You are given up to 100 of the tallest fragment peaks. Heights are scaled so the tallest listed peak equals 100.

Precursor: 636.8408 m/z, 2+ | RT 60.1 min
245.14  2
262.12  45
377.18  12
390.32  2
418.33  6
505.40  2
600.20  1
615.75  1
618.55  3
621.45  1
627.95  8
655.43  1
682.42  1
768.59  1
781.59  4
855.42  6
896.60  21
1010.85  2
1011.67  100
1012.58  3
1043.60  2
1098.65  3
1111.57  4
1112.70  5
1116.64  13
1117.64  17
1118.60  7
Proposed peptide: (tmtpro)-LSLYDDSR
Confidence in the match: high, 99%
Runners-up: none close
Modified residues: a TMTpro tag on the N-terminus
Backbone bonds with an ion: 7 of 7
Protein: Adenosine kinase (DEJ46_35350, A0A5P2AZN2)
Location: 109-116
Protein's organism: Streptomyces venezuelae
Measured neutral mass: 1271.667 Da
Annotated peaks:
m/z 262.12: y2
m/z 377.18: y3
m/z 418.33: b1
m/z 505.40: b2
m/z 618.55: b3
m/z 627.95: parent-H2O^2
m/z 781.59: b4
m/z 855.42: y7
m/z 896.60: b5
m/z 1011.67: b6
m/z 1012.58: b6 iso1
m/z 1098.65: b7

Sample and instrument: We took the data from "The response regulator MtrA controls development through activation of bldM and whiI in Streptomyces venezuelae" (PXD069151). The sample is from Streptomyces venezuelae. Sample conditions: strain: NRRL B-65442; material: mycelium from agar colonies; time: 5 days; mixed channels: wild type and mtrA deletion, each on MYM agar and R2YE agar; genome: NZ_CP018074.1. The protease here was trypsin. The peptide ions were fragmented by CID; the mass spectrometer was Orbitrap Eclipse. MS2 resolution: low (0.5 m/z tolerance).